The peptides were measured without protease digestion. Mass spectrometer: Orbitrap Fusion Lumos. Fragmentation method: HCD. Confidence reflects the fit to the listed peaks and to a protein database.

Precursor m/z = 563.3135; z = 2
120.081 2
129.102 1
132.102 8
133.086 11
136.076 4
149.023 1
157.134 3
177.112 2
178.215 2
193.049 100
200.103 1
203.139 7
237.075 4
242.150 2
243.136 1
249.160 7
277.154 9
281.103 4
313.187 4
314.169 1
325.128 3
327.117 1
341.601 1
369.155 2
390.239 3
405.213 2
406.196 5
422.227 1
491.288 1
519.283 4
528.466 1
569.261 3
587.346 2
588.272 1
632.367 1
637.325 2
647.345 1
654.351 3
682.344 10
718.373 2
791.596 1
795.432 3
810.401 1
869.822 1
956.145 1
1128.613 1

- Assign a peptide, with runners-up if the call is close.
  1. IYLEYLQAI [99%]

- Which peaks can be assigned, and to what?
  y1 at 132.102 | imm(Y) at 136.076 | y2 at 203.139 | a2 at 249.160 | b2 at 277.154 | y3-H2O at 313.187 | y3-NH3 at 314.169 | b3 at 390.239 | internal YLQ at 405.213 | internal YLE at 406.196 | a4 at 491.288 | b4 at 519.283 | internal YLEY at 569.261 | a5 at 654.351 | b5 at 682.344 | y6-H2O at 718.373 | b6 at 795.432

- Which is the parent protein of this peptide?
  ATP-binding cassette sub-family C member 2 (ABCC2, Q92887), residues 966 to 974.

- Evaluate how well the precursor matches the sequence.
  The m/z should be 563.3132 in theory, so the error is +0.6 ppm.